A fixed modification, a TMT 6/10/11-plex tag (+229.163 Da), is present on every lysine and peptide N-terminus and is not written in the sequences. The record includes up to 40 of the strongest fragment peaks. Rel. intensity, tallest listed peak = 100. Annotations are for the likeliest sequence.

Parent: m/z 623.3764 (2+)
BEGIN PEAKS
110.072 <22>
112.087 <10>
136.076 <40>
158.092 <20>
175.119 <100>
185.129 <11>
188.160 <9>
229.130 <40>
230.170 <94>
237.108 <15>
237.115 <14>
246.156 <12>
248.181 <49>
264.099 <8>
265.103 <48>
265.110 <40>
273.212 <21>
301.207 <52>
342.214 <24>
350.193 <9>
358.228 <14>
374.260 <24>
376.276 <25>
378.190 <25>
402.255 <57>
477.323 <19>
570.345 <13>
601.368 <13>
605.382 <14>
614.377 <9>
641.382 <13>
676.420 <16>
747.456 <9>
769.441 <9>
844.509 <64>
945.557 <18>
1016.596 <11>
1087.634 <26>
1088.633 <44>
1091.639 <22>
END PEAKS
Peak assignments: intact tag = 230.170 | a1 = 273.212 | b1 = 301.207 | a2 = 374.260 | y1 = 376.276 | b2 = 402.255 | y2 = 477.323 | b4 = 570.345 | y3 = 605.382 | parent-H2O²⁺ = 614.377 | b5 = 641.382 | y4 = 676.420 | y5 = 747.456 | b6 = 769.441 | y6 = 844.509 | y7 = 945.557
Assignment: ATPAAQTK
Conf.: 0.99
Modified residues: only the fixed ones
Formula: C49[13C]8H98N12[15N]2O16
Explained intensity: 42%
Neutral mass: 1244.738 Da
Order not shown by the fragments: none

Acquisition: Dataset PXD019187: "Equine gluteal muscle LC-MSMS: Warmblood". The sample was obtained from Equus caballus. Recorded for this sample: strain: Warmblood; material: gluteus medius muscle; mixed groups: myofibrillar myopathy and control horses in one TMT10 set; extract: RIPA buffer protein extract, tryptic peptides. Proteins were digested with trypsin. Analysis was carried out on Q Exactive HF.